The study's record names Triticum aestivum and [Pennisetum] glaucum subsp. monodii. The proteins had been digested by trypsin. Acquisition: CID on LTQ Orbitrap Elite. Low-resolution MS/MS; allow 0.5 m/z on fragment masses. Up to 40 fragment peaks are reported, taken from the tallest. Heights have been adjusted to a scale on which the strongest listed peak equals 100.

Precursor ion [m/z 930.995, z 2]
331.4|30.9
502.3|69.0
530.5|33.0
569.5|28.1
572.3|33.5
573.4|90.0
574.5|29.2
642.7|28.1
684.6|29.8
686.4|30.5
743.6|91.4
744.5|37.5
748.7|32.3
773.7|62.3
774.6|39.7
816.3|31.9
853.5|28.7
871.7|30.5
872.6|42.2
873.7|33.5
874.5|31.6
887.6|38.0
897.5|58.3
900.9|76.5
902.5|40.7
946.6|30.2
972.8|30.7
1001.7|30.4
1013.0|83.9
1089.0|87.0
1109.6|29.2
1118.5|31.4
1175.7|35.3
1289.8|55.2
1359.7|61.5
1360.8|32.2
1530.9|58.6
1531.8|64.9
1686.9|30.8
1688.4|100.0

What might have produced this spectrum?
- DAAAFALISEEGIAK[Carbamyl]GVR 90%

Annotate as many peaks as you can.
y3 = 331.4 | y4 = 502.3 | y5 = 573.4 | y5 iso1 = 574.5 | b7-H2O = 642.7 | y13-H2O^2 = 684.6 | y6 = 686.4 | y7 = 743.6 | y7 iso1 = 744.5 | b8 = 773.7 | b8 iso1 = 774.6 | y8 = 872.6 | y9 = 1001.7 | b11 = 1118.5 | b12 = 1175.7 | b14 = 1359.7 | b14 iso1 = 1360.8 | b15 = 1530.9 | b15 iso1 = 1531.8 | b17 = 1686.9

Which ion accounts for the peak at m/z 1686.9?
That's b17 at m/z 1686.9, in other words the first 17 residues (DAAAFALISEEGIAKGV), charge 1+.

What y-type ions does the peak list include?
y3, y4, y5, y6, y7, y8 and y9.